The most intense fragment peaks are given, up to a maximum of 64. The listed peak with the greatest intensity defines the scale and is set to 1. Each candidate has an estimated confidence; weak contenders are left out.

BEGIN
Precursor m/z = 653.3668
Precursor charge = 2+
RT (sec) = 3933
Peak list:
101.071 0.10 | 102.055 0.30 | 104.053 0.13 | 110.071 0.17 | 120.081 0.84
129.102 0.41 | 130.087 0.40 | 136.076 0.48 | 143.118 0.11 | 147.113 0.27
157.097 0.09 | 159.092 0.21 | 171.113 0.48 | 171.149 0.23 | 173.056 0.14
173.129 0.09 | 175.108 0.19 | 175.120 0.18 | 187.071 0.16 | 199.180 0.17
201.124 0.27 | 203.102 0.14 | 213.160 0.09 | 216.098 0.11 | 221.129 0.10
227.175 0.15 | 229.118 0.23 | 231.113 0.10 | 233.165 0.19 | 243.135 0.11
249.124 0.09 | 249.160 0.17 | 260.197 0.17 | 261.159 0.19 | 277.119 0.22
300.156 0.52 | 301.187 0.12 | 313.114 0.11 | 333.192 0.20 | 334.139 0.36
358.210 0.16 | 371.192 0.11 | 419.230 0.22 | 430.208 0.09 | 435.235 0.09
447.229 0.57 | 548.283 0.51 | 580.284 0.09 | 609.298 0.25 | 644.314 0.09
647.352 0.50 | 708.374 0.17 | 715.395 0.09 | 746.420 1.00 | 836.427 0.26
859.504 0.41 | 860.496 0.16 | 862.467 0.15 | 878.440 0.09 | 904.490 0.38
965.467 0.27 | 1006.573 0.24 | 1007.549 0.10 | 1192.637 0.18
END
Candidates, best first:
1) IGEFIVVTNWK (0.99)
Modifications: none; Chemical formula: C63H96N14O16; Calculated mass: 1304.7129 Da; Explained intensity: 59%; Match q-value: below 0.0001; Observed mass: 1304.719 Da
Marked peaks:
ion	m/z
y6	746.42
immonium F	120.08
b4	447.23
b3	300.16
y4	548.28
y5	647.35
b2	171.11
y1-H2O	129.10
y1-NH3	130.09
internal GEF	334.14
immonium E	102.06
internal VT	201.12
y1	147.11
y8	1006.57
a4	419.23
internal EF	277.12
immonium W	159.09
y2	333.19
internal FI-CO	233.17
internal FI	261.16
y10	1192.64
internal GE	187.07
internal TN	216.10
a2	143.12
y3-NH3	430.21
internal VT-CO	173.13
internal EF-CO	249.12
internal IV	213.16

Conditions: Sample: Maribacter sp. MAR_2009_72. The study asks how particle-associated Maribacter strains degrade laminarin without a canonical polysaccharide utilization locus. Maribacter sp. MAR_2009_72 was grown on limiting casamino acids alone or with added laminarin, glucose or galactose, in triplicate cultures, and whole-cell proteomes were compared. The sample: strain: MAR_2009_72 (DSM 29384); material: cells; medium: HaHa_100V with 0.3 g/L casamino acids; treatment: galactose; dose: 2 g/L; time: harvest at OD600 0.25. Digest: trypsin. Tandem mass spectra were obtained on Q Exactive HF by means of HCD fragmentation.